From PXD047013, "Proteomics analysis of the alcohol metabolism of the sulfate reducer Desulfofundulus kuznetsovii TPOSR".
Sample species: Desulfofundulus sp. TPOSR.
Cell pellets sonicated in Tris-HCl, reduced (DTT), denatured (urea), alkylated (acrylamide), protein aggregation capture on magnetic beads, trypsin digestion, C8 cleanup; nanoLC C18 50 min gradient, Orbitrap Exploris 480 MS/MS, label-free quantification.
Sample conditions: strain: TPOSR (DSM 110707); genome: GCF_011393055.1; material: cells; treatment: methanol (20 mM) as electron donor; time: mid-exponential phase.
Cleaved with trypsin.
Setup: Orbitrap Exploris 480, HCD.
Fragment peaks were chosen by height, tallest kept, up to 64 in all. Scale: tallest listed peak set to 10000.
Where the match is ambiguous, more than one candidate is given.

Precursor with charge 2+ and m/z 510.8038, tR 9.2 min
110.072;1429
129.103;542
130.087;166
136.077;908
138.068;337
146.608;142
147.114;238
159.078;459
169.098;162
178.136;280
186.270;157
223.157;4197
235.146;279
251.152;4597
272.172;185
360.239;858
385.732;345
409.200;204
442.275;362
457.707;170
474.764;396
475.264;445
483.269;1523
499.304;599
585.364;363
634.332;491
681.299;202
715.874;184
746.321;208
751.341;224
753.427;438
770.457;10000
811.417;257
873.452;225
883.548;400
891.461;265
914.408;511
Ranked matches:
1. HLPVVDKGR [0.95]
Mods: none
Chemical formula: C45H77N15O12
Precursor error: +5.3 ppm
Protein match: Acetoin utilization protein AcuB (SAMN02745219_02864, A0A1M6KF41)
Position in protein: 34-42
Precursor neutral mass: 1019.593 Da
Order not fixed by the main ion series: P3-V5, K7-R9
Fragment ions:
110.072;1429 "H immonium"
129.103;542 "unassigned"
130.087;166 "unassigned"
136.077;908 "unassigned"
138.068;337 "unassigned"
146.608;142 "unassigned"
147.114;238 "unassigned"
159.078;459 "unassigned"
169.098;162 "unassigned"
178.136;280 "unassigned"
186.270;157 "unassigned"
223.157;4197 "a2"
235.146;279 "unassigned"
251.152;4597 "b2"
272.172;185 "unassigned"
360.239;858 "y3"
385.732;345 "y7²⁺"
409.200;204 "unassigned"
442.275;362 "y8²⁺"
457.707;170 "unassigned"
474.764;396 "unassigned"
475.264;445 "y4"
483.269;1523 "unassigned"
499.304;599 "unassigned"
585.364;363 "unassigned"
634.332;491 "unassigned"
681.299;202 "unassigned"
715.874;184 "unassigned"
746.321;208 "unassigned"
751.341;224 "unassigned"
753.427;438 "y7-NH3"
770.457;10000 "y7"
811.417;257 "unassigned"
873.452;225 "unassigned"
883.548;400 "y8"
891.461;265 "unassigned"
914.408;511 "unassigned"